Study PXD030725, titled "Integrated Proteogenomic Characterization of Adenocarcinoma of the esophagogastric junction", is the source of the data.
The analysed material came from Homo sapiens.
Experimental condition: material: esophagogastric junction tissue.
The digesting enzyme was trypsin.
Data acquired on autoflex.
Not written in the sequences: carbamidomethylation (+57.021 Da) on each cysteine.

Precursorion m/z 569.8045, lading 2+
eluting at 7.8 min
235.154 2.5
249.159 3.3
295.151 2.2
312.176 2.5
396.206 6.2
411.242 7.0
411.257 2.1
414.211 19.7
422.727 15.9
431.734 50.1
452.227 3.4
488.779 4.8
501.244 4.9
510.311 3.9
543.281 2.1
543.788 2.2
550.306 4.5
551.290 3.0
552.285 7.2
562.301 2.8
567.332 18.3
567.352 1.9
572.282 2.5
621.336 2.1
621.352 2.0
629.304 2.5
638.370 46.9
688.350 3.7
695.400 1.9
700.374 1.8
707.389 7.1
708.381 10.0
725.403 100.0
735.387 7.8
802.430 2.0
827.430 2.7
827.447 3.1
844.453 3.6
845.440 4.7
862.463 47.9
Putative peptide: YIHSAGVVHR
Posterior probability: 0.99
Mods: none
Elemental formula: C51H79N17O13
Cleavages seen: 7 of 9
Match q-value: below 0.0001
From protein: Mitogen-activated protein kinase 13 (MAPK13, O15264)
Ions assigned: {"249.159": "a2", "295.151": "y2-NH3", "312.176": "y2", "396.206": "b3-H2O", "411.242": "y3", "414.211": "b3", "422.727": "y8-H2O++", "431.734": "y8++", "501.244": "b4", "510.311": "y4", "550.306": "y5-NH3", "567.332": "y5", "572.282": "b5", "621.352": "y6-NH3", "629.304": "b6", "638.370": "y6", "707.389": "y7-H2O", "708.381": "y7-NH3", "725.403": "y7", "827.447": "b8", "844.453": "y8-H2O", "845.440": "y8-NH3", "862.463": "y8"}